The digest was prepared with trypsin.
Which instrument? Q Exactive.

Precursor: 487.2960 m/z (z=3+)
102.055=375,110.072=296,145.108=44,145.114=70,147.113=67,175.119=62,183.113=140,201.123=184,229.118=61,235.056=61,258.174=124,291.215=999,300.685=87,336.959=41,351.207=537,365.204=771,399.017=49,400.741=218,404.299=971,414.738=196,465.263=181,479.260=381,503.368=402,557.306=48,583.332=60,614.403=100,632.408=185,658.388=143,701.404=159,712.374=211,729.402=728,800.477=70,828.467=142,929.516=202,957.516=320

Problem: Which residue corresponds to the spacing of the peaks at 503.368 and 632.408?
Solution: The interval measures 129.040 and matches glutamate (E), residue mass 129.043.

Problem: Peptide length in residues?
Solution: Residue count: 10.

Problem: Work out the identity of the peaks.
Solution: 291.215: y1, 404.299: y2, 365.204: b5²⁺, 729.402: b5, 503.368: y3, 479.260: b7²⁺, 102.055: Imm-E, 957.516: b7, 712.374: b5-NH3, 929.516: a7, 414.738: b6²⁺, 632.408: y4, 201.123: int. EV-CO, 701.404: a5, 828.467: b6, 614.403: y4-H2O, 300.685: b4²⁺, 800.477: a6, 229.118: int. EV, 583.332: b4-NH3, 145.108: whole tag

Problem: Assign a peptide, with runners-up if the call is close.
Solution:
- [iTRAQ4plex]-IREGEVEVLK[iTRAQ4plex] (0.99)

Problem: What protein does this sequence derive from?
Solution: Caveolae-associated protein 1 (Cavin1, O54724), residues 330 to 339.